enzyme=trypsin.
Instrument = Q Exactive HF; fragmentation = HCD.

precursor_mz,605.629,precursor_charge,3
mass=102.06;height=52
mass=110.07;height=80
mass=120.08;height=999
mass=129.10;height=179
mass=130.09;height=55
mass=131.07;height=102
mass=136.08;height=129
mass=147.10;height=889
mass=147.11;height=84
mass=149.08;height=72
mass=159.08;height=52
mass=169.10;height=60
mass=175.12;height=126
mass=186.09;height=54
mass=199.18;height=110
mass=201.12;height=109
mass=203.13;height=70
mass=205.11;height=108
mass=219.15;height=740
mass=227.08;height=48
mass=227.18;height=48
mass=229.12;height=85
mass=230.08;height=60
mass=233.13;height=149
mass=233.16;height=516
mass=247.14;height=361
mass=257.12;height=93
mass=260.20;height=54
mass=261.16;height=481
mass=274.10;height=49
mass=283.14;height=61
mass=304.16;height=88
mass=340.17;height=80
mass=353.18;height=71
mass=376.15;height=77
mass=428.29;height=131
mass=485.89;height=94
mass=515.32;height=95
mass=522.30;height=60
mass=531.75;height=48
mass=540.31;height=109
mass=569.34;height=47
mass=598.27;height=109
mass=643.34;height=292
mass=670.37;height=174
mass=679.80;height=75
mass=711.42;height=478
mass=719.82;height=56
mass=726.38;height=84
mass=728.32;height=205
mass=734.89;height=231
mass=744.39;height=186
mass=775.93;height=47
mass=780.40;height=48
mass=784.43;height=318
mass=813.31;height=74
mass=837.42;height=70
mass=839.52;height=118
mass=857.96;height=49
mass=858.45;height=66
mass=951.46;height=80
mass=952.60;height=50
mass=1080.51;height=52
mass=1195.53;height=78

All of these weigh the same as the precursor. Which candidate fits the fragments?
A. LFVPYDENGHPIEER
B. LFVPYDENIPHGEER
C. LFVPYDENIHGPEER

Candidate A. Matching b and y ions: 12 for A, 10 for B and 10 for C.

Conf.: firm
Peak identities:
* 102.06 = immonium E
* 110.07 = immonium H
* 120.08 = immonium F
* 136.08 = immonium Y
* 175.12 = y(1)
* 233.16 = a(2)
* 261.16 = b(2)
* 304.16 = y(2)
* 376.15 = int PYD
* 485.89 = y(12)+++
* 531.75 = y(9)-H2O++
* 598.27 = y(10)++
* 643.34 = y(5)
* 679.80 = y(11)++
* 719.82 = y(12)-NH3++
* 728.32 = y(12)++
* 780.40 = y(6)
* 837.42 = y(7)
* 951.46 = y(8)
* 1080.51 = y(9)
* 1195.53 = y(10)